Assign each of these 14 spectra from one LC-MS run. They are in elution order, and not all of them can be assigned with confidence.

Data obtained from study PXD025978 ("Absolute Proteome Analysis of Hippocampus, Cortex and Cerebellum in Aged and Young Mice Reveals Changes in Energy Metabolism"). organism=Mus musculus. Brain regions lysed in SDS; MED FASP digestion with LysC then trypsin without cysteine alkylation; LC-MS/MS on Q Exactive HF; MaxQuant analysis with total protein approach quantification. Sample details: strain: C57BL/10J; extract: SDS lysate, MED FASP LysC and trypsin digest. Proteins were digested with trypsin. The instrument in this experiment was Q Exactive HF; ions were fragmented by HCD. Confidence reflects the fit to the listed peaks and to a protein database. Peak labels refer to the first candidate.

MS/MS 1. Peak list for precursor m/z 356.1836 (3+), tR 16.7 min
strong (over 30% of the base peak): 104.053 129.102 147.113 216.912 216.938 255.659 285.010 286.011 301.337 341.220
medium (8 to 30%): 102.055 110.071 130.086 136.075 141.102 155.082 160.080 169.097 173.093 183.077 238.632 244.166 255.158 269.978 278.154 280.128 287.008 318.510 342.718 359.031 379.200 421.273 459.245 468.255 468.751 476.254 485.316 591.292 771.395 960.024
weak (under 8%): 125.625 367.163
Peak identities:
147.113: y1
278.154: y2
379.200: y3
476.254: y4
238.632: y4²⁺
468.255: y8²⁺
591.292: b5
129.102: y1-H2O
130.086: y1-NH3
459.245: y8-H2O²⁺
104.053: immonium M
Rank 1: MTRTTPTMK 0.95
Formula: C43H79N13O14S2; Monoisotopic mass: 1065.5311 Da; Error: -2.0 ppm; Protein: Protein phosphatase 1 regulatory subunit 1A (Ppp1r1a, Q9ERT9); Location: 74-82; Organism: Mus musculus

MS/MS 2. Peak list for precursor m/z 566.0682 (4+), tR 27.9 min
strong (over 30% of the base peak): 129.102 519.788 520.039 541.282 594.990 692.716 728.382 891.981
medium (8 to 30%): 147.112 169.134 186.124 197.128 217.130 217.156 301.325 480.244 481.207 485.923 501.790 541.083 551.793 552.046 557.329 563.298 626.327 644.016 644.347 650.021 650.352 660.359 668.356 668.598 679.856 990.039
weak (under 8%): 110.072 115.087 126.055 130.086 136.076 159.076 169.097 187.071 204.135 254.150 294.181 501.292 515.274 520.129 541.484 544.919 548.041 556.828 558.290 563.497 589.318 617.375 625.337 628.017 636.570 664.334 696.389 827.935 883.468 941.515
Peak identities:
147.112: y1
204.135: y2
891.981: y18²⁺
594.990: y18³⁺
941.515: y19²⁺
628.017: y19³⁺
990.039: y20²⁺
660.359: y20³⁺
692.716: y21³⁺
519.788: y21⁴⁺
186.124: b2
129.102: y1-H2O
130.086: y1-NH3
883.468: y18-NH3²⁺
169.097: b2-NH3
294.181: int. PPV
520.039: y21⁴⁺ 13C
Rank 1: GKPPVPNSTVSARGQRSVPAAGK 0.80

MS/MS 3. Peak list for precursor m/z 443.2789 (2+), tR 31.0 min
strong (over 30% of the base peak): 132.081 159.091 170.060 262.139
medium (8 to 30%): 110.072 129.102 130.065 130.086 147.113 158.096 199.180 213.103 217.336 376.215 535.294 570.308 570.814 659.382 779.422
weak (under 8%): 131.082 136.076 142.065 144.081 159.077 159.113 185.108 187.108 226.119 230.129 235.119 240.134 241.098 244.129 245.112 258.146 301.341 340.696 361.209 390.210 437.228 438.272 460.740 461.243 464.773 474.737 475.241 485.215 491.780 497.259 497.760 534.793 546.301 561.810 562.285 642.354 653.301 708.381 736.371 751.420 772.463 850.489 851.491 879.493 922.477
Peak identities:
147.113: y1
546.301: y5
659.382: y6
772.463: y7
129.102: y1-H2O
130.086: y1-NH3
258.146: y3-NH3
642.354: y6-NH3
199.180: a2
Rank 1: LLLDRGAK 0.85
Formula: C39H72N12O11; Monoisotopic mass: 884.5444 Da; Error: -1.2 ppm; Protein: Ankyrin-3 (Ank3, G5E8K5); Location: 269-276; Organism: Mus musculus

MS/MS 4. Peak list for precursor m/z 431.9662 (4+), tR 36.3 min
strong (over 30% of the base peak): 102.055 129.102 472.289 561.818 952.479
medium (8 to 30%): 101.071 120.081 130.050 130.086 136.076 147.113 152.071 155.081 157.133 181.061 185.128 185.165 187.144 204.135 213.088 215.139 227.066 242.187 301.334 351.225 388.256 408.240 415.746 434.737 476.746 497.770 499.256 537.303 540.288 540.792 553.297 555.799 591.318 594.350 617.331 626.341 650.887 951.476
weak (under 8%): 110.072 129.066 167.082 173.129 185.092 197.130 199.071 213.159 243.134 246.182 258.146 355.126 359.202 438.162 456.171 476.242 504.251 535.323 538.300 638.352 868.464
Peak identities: none
Rank 1: unidentified

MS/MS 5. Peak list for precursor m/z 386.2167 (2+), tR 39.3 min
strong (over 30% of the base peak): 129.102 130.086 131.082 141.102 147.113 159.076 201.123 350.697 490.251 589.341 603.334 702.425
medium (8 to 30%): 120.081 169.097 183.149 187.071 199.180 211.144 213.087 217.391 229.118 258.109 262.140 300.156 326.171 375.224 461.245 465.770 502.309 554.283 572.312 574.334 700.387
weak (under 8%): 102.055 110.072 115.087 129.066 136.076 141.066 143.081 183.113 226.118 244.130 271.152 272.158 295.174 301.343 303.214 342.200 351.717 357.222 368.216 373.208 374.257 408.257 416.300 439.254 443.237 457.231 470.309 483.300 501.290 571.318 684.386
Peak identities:
147.113: y1
262.140: y2
375.224: y3
490.251: y4
603.334: y5
700.387: y6
350.697: y6²⁺
169.097: b2
129.102: y1-H2O
130.086: y1-NH3
244.130: y2-H2O
141.102: a2
326.171: int. PLD
342.200: int. LDL
439.254: int. PLDL
457.231: int. LDLD
554.283: int. PLDLD
Rank 1: APLDLDK 0.98
Formula: C34H58N8O12; Monoisotopic mass: 770.4174 Da; Error: +1.8 ppm; Protein: Serine/threonine-protein phosphatase 6 catalytic subunit (Ppp6c, Q9CQR6); Location: 2-8; Organism: Mus musculus

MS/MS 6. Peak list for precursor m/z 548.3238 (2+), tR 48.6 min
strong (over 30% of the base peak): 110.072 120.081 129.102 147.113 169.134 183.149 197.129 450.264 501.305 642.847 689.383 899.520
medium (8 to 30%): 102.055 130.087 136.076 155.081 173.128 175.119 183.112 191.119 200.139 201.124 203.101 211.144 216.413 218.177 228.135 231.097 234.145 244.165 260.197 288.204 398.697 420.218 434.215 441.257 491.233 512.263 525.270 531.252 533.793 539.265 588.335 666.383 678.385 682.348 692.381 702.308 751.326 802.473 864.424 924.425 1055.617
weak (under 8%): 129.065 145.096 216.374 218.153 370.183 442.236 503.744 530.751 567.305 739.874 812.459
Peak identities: none
Rank 1: unidentified

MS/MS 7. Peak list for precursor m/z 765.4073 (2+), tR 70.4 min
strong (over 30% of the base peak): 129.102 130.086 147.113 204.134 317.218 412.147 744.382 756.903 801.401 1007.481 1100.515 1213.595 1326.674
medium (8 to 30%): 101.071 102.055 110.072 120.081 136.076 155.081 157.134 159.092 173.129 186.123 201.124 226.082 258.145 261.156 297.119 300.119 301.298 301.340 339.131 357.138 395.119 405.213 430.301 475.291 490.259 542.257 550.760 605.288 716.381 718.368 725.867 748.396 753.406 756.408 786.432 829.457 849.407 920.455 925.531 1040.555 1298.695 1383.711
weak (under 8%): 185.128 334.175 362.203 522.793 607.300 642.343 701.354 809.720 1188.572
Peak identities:
147.113: y1
204.134: y2
362.203: y4
801.401: y8
1326.674: b12
1383.711: b13
129.102: y1-H2O
130.086: y1-NH3
186.123: y2-H2O
258.145: y3-NH3
405.213: b7-NH3²⁺
1298.695: a12
756.408: precursor-H2O²⁺
756.903: precursor-NH3²⁺
101.071: immonium Q
102.055: immonium E
Rank 1: MAIKERPDQVSAGK 0.35 or PSPFSGNIYHILGK 0.10
The evidence is split between these peptides.

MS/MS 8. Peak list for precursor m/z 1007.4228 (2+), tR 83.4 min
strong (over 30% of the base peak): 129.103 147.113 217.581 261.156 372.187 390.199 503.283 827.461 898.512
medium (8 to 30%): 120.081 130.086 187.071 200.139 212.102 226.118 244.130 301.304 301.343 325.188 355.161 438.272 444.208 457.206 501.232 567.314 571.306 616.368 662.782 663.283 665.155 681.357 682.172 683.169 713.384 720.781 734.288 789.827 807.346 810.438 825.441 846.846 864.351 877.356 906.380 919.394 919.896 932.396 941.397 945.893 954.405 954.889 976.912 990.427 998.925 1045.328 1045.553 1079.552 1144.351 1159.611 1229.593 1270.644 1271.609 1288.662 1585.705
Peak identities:
147.113: y1
244.130: b2
444.208: b4
941.397: b9
129.103: y1-H2O
130.086: y1-NH3
877.356: y16-NH3²⁺
226.118: b2-H2O
998.925: precursor-NH3²⁺
120.081: immonium F
Rank 1: KDAECSHGLCCNNCNFKK 0.60

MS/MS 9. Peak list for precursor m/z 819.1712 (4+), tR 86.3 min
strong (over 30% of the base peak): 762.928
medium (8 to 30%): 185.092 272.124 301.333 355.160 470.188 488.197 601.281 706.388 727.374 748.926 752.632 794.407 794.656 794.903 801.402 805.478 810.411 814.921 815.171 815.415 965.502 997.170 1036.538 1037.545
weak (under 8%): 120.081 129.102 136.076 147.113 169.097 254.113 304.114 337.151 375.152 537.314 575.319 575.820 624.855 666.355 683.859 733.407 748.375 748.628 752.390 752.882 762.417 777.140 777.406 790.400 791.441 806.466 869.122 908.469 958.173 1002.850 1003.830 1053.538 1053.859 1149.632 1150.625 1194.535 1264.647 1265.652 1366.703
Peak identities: none
Rank 1: no reliable match

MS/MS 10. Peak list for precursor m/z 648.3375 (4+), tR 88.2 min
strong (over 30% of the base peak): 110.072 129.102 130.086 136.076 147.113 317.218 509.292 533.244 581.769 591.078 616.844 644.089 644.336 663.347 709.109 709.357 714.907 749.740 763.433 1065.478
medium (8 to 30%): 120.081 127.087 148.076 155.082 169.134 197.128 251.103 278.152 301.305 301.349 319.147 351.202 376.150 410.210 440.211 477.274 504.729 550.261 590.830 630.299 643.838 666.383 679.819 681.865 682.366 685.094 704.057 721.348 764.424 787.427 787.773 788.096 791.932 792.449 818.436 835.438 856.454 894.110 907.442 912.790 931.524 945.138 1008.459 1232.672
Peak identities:
147.113: y1
1232.672: y9
616.844: y9²⁺
666.383: y10²⁺
714.907: y11²⁺
581.769: b12²⁺
630.299: b13²⁺
679.819: b14²⁺
129.102: y1-H2O
130.086: y1-NH3
643.838: precursor-H2O⁴⁺
644.089: precursor-NH3⁴⁺
644.336: precursor-NH3⁴⁺ 13C
Rank 1: VTSLAPGSCCSRPVLWSLWRMLK 0.40

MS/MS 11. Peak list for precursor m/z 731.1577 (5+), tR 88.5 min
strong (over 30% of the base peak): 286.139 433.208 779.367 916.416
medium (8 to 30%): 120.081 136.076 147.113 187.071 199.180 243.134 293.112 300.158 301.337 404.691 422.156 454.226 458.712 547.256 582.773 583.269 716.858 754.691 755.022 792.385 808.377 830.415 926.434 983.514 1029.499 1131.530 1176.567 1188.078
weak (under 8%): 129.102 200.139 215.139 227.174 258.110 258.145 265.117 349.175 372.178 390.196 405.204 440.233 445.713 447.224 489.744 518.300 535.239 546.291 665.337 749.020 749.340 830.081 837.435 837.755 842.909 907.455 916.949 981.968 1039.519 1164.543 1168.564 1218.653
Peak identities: none
Rank 1: unassigned
Part of the spectrum fits: YEELFPAFSDSR/2 at m/z 730.84, with b2 293.112, b3 422.156, b4 535.239, b6 779.367, y8 926.434, y9 1039.519, y10 1168.564

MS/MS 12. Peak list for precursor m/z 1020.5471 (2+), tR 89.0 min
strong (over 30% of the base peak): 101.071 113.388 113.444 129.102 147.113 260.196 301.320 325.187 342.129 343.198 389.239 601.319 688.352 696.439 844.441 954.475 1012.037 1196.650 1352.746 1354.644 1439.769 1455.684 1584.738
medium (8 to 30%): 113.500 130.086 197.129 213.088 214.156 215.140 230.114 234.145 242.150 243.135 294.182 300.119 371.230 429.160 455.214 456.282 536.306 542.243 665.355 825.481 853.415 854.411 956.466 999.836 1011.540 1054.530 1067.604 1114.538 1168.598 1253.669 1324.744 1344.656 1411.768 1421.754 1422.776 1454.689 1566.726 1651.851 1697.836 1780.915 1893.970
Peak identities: none
Rank 1: no peptide assigned

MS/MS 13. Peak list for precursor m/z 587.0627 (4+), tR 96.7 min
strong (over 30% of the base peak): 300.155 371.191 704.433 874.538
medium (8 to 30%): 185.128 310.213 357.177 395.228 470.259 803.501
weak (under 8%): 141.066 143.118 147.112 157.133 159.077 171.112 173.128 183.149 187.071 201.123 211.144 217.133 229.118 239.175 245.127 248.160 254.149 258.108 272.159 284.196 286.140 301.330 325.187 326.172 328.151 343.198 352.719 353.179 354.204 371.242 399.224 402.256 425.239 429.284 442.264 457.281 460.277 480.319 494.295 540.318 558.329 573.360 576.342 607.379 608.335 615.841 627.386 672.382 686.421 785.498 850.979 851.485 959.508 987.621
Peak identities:
147.112: y1
615.841: y9²⁺
672.382: y10²⁺
850.979: y13²⁺
171.112: b2
272.159: b3
254.149: b3-H2O
143.118: a2
851.485: y13²⁺ 13C
Rank 1: AVTDEEPFLIFANRYYLRK 0.75
Probably mixed in: ADIAVPLVFTK/2 at m/z 587.35, with b2 187.071, y2 248.160, b3 300.155, b4 371.191, y3 395.228, b5 470.259, y4 494.295, y5 607.379, y6 704.433, y7 803.501, y8 874.538, y9 987.621

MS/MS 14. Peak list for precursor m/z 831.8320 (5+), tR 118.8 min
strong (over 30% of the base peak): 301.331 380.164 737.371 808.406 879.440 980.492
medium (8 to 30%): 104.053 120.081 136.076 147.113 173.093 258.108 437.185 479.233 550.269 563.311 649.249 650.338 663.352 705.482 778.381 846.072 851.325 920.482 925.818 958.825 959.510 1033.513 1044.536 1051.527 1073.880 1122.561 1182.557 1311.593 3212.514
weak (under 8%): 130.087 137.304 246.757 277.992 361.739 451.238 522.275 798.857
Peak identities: none
Rank 1: unknown
Part of the spectrum fits: LCYVALDFEQEMATAASSSSLEK/3 at m/z 831.72, with y1 147.113, b3 380.164, b4 479.233, b5 550.269, y6 650.338, b6 663.352, y7 737.371, b7 778.381, y8 808.406, y9 879.440, y10 980.492, y11 1051.527, b10 1182.557, b11 1311.593